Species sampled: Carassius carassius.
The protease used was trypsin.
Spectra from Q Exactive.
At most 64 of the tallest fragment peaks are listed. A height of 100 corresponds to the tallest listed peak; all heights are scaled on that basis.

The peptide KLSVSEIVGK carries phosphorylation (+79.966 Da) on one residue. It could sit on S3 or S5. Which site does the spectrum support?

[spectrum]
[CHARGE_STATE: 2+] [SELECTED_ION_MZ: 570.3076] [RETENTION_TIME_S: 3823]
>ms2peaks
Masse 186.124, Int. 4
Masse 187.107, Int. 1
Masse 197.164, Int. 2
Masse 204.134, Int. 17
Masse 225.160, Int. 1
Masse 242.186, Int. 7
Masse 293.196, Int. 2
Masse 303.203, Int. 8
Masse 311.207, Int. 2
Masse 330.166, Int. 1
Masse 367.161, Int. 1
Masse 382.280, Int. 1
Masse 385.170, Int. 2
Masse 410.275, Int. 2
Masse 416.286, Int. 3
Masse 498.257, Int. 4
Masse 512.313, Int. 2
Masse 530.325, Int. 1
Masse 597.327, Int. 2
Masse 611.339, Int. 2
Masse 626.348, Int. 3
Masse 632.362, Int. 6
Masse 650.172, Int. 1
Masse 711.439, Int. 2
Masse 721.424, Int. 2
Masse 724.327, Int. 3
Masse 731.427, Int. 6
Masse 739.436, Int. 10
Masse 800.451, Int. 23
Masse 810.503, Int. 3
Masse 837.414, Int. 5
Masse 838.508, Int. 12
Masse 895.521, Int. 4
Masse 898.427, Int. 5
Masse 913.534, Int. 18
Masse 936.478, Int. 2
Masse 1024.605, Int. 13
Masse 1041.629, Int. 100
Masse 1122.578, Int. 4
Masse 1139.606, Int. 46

The modification is on S3: KLS[+79.9663]VSEIVGK. y6 at 632.362 and y7 at 731.427 can be matched with the modification on S3, but not with it on S5.

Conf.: 99%
Peak annotations:
186.124 y2-18
187.107 y2-17
204.134 y2
225.160 b2-17
242.186 b2
303.203 y3
311.207 b3-98
330.166 SEI internal
410.275 b4-98
416.286 y4
626.348 b6-98
632.362 y6
724.327 b6
731.427 y7
739.436 b7-98
800.451 y8-98
837.414 b7
838.508 b8-98
895.521 b9-98
898.427 y8
913.534 y9-98
936.478 b8
1139.606 precursor